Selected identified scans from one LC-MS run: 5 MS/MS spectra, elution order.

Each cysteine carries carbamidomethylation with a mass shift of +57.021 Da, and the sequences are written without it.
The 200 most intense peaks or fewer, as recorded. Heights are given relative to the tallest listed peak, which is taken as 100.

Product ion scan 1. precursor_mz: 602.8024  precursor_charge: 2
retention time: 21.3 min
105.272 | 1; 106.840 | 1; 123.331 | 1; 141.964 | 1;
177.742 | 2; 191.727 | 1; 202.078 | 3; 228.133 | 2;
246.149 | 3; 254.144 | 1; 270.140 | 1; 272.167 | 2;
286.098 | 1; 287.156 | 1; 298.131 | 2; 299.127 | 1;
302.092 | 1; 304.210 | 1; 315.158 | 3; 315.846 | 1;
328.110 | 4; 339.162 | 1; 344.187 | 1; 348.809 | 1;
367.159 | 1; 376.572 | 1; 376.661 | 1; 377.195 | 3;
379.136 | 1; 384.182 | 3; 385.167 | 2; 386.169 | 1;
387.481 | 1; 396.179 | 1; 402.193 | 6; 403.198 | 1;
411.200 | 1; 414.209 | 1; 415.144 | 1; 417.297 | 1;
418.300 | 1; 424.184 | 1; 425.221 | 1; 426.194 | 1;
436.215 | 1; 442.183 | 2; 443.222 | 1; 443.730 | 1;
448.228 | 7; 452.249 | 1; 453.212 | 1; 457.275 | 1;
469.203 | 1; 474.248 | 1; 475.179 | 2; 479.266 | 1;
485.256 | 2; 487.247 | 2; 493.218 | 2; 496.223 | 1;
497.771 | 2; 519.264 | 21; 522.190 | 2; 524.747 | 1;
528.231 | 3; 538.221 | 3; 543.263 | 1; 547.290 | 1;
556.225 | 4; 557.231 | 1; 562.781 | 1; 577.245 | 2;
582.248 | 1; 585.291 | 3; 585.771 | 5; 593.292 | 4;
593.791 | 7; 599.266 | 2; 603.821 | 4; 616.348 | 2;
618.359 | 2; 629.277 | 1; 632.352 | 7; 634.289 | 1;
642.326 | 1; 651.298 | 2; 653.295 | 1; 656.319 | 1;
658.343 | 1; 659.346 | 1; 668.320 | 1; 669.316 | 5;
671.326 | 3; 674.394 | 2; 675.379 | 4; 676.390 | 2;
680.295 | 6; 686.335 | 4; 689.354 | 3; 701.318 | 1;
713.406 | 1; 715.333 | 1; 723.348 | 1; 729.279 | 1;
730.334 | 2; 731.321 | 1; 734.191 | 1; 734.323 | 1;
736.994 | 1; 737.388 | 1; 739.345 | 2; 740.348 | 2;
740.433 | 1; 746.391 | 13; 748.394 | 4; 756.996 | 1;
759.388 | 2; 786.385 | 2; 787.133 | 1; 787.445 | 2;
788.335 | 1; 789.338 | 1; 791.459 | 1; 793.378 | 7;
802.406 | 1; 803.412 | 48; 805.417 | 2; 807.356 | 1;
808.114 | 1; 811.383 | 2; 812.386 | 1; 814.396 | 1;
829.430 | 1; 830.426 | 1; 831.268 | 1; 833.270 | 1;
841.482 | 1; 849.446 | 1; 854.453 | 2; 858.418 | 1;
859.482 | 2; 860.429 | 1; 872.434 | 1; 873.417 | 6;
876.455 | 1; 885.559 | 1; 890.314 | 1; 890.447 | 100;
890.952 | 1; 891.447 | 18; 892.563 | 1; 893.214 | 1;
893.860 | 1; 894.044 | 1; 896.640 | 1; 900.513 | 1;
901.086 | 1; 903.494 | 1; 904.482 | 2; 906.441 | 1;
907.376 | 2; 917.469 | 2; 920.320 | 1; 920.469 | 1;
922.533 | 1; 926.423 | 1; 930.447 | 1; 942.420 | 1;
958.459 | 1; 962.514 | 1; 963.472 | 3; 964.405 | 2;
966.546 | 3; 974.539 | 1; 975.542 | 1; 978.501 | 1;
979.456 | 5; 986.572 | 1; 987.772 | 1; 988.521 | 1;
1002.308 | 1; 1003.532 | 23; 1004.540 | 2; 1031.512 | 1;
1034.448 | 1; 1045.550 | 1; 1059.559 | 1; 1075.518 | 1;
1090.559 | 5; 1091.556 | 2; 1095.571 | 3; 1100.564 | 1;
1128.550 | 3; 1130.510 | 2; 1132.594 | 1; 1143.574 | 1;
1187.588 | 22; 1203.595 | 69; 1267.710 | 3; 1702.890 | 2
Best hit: SNISGNLAAMAR
Match probability: 0.95
Share of listed intensity explained: 49%
Bonds covered: 9 of 11
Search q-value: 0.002
Cleavage: one end was not made by the enzyme
Matched peaks: [(202.078, "b2"), (228.133, "internal NI"), (246.149, "y2"), (315.158, "b3"), (377.195, "y3"), (384.182, "b4-H2O"), (385.167, "b4-NH3"), (386.169, "b4-NH3 iso1"), (402.193, "b4"), (403.198, "b4 iso1"), (442.183, "b5-NH3"), (448.228, "y4"), (519.264, "y5"), (556.225, "b6-NH3"), (557.231, "b6-NH3 iso1"), (593.791, "parent-H2O++"), (632.352, "y6"), (658.343, "a7"), (659.346, "a7 iso1"), (668.320, "b7-H2O"), (669.316, "b7-NH3"), (686.335, "b7"), (746.391, "y7"), (786.385, "y8-NH3"), (803.412, "y8"), (811.383, "b9-NH3"), (812.386, "b9-NH3 iso1"), (872.434, "y9-H2O"), (873.417, "y9-NH3"), (890.447, "y9"), (891.447, "y9 iso1"), (942.420, "b10-NH3"), (1003.532, "y10"), (1004.540, "y10 iso1")]

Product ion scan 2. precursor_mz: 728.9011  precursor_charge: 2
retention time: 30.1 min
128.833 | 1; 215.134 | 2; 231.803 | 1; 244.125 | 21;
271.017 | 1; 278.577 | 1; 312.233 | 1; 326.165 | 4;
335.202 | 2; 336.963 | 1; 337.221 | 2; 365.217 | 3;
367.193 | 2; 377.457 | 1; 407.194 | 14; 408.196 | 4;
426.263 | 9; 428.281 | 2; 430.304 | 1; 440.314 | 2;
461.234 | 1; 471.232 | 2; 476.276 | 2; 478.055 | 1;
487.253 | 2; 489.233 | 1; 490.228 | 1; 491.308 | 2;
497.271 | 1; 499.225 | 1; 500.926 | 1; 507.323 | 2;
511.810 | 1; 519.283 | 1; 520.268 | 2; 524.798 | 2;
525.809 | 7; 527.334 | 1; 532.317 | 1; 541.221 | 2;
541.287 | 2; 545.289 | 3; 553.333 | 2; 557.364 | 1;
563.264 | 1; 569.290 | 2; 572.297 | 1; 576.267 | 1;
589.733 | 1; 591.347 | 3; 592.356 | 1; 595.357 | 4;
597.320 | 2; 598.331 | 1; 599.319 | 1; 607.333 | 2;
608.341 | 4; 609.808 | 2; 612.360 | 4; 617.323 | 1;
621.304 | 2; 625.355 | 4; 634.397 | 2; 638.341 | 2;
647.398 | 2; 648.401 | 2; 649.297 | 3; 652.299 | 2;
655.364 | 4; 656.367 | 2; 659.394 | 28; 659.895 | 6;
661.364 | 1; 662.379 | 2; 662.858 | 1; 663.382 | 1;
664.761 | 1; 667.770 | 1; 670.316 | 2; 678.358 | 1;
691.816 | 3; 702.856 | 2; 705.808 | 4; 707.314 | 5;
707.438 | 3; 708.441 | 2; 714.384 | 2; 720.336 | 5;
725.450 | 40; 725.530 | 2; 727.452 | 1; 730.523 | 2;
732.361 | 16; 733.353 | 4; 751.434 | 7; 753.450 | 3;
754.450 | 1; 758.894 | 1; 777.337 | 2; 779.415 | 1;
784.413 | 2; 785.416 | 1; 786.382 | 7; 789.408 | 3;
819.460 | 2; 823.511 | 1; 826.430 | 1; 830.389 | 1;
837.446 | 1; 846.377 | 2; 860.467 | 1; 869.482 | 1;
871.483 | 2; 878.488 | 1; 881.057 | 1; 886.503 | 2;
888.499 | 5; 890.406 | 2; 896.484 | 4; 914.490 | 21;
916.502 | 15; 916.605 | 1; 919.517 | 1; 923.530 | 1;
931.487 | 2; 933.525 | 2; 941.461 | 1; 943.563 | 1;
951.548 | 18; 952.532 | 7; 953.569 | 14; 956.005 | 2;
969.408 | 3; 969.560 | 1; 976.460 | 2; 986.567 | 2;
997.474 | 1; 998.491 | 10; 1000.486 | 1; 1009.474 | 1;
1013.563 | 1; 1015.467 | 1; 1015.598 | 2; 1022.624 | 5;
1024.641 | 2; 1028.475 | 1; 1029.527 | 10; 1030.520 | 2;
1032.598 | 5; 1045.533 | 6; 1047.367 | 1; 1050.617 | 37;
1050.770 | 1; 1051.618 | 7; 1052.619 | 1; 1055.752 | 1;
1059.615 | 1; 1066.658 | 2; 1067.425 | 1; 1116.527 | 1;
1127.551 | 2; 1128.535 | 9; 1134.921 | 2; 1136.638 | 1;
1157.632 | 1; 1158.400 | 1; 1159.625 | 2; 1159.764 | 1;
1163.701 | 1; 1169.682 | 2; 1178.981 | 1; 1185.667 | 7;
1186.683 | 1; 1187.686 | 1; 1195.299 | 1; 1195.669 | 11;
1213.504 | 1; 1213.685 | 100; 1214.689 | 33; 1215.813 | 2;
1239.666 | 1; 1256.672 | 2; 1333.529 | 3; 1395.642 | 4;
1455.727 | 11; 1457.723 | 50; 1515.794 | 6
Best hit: SLVKPSIPEVYPQ
Match probability: 0.99
Share of listed intensity explained: 44%
Bonds covered: 8 of 12
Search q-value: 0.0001
Cleavage: one end was not made by the enzyme
Matched peaks: [(244.125, "y2"), (407.194, "y3"), (408.196, "y3 iso1"), (428.281, "b4"), (476.276, "b9++"), (489.233, "y4-NH3"), (507.323, "b5-H2O"), (525.809, "b10++"), (598.331, "b11-H2O++"), (607.333, "b11++"), (612.360, "b6"), (707.438, "b7-H2O"), (708.441, "b7-H2O iso1"), (725.450, "b7"), (732.361, "y6"), (933.525, "b9-H2O"), (951.548, "b9"), (1022.624, "a10"), (1029.527, "y9"), (1032.598, "b10-H2O"), (1050.617, "b10"), (1051.618, "b10 iso1"), (1052.619, "b10 iso2"), (1157.632, "y10"), (1195.669, "b11-H2O"), (1213.685, "b11"), (1214.689, "b11 iso1"), (1239.666, "y11-NH3"), (1256.672, "y11")]

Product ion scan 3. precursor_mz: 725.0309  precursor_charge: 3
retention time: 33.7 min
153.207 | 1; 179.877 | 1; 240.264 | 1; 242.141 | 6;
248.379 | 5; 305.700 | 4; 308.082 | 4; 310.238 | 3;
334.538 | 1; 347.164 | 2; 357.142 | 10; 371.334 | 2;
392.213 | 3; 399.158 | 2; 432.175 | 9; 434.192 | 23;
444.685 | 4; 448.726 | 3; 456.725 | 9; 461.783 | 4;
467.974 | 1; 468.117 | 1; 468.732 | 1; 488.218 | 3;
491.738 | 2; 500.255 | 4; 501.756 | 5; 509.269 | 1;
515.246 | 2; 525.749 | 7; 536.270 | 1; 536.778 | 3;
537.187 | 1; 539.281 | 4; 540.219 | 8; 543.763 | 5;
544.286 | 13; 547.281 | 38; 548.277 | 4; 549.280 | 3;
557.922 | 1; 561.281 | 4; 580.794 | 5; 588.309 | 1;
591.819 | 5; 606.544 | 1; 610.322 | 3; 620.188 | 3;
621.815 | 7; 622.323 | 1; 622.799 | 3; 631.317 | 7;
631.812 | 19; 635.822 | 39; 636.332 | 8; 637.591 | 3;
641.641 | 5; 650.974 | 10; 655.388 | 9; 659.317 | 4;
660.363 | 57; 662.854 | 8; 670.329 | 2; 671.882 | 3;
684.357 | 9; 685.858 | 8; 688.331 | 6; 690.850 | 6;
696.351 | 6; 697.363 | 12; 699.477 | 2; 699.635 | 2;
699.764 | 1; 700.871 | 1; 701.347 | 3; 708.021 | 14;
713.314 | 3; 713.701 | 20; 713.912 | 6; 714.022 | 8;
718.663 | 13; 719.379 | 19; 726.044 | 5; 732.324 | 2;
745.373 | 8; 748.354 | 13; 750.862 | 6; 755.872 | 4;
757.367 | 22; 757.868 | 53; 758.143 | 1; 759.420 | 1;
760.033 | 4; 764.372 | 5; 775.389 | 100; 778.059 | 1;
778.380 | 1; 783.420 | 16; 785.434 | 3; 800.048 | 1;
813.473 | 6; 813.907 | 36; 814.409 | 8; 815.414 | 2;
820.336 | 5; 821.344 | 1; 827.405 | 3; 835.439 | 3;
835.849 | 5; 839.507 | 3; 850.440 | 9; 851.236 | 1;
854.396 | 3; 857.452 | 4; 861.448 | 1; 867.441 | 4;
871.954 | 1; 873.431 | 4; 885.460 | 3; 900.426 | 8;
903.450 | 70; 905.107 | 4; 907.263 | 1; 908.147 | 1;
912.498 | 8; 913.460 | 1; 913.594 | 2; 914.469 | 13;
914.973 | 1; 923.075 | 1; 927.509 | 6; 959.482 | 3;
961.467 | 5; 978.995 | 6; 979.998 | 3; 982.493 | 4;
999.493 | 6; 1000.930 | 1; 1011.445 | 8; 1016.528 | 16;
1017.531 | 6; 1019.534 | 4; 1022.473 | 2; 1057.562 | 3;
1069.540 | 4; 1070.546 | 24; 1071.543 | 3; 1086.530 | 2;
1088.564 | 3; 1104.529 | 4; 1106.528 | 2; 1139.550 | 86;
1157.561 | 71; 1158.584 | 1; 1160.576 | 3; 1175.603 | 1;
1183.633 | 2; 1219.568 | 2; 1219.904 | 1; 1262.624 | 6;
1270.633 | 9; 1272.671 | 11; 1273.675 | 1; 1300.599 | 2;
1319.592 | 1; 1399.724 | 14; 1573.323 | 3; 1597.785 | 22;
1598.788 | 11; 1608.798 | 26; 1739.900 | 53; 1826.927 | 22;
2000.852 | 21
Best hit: SEEKPLVESSALQDLISGDR
Match probability: 0.99
Share of listed intensity explained: 55%
Bonds covered: 13 of 19
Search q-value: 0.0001
Cleavage: one end was not made by the enzyme
Matched peaks: [(347.164, "y3"), (392.213, "b7++"), (434.192, "y4"), (491.738, "b9-NH3++"), (500.255, "b9++"), (543.763, "b10++"), (544.286, "y10++"), (547.281, "y5"), (622.799, "y12-NH3++"), (631.317, "y12++"), (635.822, "b12++"), (660.363, "y6"), (684.357, "b6"), (690.850, "b13-H2O++"), (745.373, "y14++"), (748.354, "b14-H2O++"), (757.367, "b14++"), (775.389, "y7"), (783.420, "b7"), (813.907, "b15++"), (814.409, "b15++ iso1"), (850.440, "y16++"), (861.448, "b16-H2O++"), (903.450, "y8"), (999.493, "b9"), (1016.528, "y9"), (1017.531, "y9 iso1"), (1070.546, "y10-NH3"), (1071.543, "y10-NH3 iso1"), (1086.530, "b10"), (1139.550, "b11-H2O"), (1157.561, "b11"), (1270.633, "b12"), (1608.798, "b15-H2O"), (1739.900, "b16"), (1826.927, "b17")]

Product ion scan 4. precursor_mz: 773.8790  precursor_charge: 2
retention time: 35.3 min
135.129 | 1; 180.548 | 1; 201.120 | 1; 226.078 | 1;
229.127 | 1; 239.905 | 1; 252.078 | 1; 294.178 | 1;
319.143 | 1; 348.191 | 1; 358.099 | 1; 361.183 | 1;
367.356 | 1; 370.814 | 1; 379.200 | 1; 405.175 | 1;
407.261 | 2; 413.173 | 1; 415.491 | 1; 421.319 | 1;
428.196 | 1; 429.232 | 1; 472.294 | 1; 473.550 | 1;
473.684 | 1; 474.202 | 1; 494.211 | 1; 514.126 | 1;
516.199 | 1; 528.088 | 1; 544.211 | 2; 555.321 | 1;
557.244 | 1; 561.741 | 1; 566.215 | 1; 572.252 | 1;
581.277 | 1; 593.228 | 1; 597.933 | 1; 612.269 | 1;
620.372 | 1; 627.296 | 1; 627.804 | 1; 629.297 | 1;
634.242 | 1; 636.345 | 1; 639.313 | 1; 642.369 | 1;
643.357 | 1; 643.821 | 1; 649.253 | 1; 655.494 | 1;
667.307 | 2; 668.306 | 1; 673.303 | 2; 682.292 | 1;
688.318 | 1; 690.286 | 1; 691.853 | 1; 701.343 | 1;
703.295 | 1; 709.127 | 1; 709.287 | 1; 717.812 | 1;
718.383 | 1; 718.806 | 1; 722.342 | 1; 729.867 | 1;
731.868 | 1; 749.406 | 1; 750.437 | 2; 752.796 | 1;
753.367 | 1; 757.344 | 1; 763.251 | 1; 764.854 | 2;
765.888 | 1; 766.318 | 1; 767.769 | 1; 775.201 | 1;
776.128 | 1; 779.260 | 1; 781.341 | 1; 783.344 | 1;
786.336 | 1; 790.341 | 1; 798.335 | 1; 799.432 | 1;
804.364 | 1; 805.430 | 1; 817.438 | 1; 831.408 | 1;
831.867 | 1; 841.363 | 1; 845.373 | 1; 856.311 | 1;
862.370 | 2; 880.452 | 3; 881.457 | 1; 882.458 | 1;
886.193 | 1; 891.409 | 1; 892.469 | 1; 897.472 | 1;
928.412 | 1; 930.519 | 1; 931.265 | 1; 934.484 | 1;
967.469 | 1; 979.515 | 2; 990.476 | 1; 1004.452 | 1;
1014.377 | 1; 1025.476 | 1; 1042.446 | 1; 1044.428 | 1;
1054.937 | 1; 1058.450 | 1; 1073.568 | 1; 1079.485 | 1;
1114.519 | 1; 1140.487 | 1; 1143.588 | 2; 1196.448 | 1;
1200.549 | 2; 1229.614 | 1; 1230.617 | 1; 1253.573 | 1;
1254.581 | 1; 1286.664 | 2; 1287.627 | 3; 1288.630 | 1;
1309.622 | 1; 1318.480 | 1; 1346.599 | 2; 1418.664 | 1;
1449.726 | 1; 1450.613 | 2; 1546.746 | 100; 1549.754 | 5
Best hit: PYGSYVMENVLFK
Match probability: 0.90
Share of listed intensity explained: 56%
Bonds covered: 9 of 12
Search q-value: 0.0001
Matched peaks: [(294.178, "y2"), (405.175, "b4"), (407.261, "y3"), (620.372, "y5"), (643.821, "y11++"), (667.307, "b6"), (668.306, "b6 iso1"), (749.406, "y6"), (798.335, "b7"), (880.452, "y7"), (881.457, "y7 iso1"), (882.458, "y7 iso2"), (979.515, "y8"), (1140.487, "b10"), (1229.614, "y10"), (1230.617, "y10 iso1"), (1253.573, "b11"), (1254.581, "b11 iso1"), (1546.746, "parent")]

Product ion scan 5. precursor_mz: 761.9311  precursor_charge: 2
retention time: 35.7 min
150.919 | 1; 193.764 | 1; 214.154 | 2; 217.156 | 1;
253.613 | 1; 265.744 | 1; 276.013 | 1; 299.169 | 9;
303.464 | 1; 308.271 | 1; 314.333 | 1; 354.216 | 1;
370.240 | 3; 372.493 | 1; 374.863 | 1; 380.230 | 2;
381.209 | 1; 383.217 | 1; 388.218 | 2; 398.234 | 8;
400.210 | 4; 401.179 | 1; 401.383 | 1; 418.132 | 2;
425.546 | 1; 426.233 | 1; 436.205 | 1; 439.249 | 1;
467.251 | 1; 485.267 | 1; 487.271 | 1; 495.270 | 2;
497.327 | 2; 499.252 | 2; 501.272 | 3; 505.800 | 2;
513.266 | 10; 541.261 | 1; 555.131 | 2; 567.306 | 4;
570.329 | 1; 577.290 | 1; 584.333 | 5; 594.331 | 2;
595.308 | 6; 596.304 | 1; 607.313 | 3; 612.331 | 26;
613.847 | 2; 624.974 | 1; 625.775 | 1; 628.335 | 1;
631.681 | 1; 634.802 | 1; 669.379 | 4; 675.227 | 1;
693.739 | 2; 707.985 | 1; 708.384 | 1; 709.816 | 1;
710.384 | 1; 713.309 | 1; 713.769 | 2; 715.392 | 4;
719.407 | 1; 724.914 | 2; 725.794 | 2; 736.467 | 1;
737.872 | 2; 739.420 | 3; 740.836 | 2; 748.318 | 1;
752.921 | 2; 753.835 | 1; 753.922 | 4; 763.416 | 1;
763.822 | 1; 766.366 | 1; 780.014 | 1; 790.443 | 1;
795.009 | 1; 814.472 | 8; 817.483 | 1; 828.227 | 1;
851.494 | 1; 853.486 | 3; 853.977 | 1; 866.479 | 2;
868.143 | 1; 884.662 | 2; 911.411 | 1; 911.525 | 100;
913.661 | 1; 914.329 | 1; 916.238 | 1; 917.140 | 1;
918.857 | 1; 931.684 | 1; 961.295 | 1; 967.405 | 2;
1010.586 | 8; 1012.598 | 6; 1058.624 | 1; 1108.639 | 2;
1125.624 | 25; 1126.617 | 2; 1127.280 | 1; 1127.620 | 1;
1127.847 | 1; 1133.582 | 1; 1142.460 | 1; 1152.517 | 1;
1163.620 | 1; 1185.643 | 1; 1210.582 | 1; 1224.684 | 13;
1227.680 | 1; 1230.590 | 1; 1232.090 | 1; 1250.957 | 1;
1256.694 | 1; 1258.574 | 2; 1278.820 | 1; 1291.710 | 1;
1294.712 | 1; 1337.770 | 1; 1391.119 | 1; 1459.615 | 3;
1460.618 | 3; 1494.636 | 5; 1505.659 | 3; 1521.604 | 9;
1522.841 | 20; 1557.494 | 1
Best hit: GQIVDVPVGEALLGR
Match probability: 0.90
Share of listed intensity explained: 63%
Bonds covered: 7 of 14
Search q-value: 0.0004
Cleavage: one end was not made by the enzyme
Matched peaks: [(299.169, "b3"), (370.240, "a4"), (380.230, "b4-H2O"), (381.209, "b4-NH3"), (398.234, "b4"), (485.267, "a5"), (505.800, "y10++"), (513.266, "b5"), (567.306, "internal PVGEAL"), (584.333, "a6"), (595.308, "b6-NH3"), (612.331, "b6"), (752.921, "parent-H2O++"), (790.443, "b8-H2O"), (814.472, "y8"), (911.525, "y9"), (1010.586, "y10"), (1125.624, "y11"), (1224.684, "y12"), (1291.710, "b13"), (1337.770, "y13"), (1522.841, "parent")]

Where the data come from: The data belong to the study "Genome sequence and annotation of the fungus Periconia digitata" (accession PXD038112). Origin (species): Periconia digitata. Mycelium ground in liquid nitrogen, sequential Tris/NaCl/urea/guanidine extraction, reduction, alkylation, trypsin digestion, C18 cleanup; nanoUHPLC timsTOF Pro PASEF DDA, Aurora C18 column, 57 min gradient. Recorded for this sample: strain: Y3 (CNCM I-4278); material: mycelium. Protein digestion was performed with trypsin. Note that the instrument was timsTOF Pro.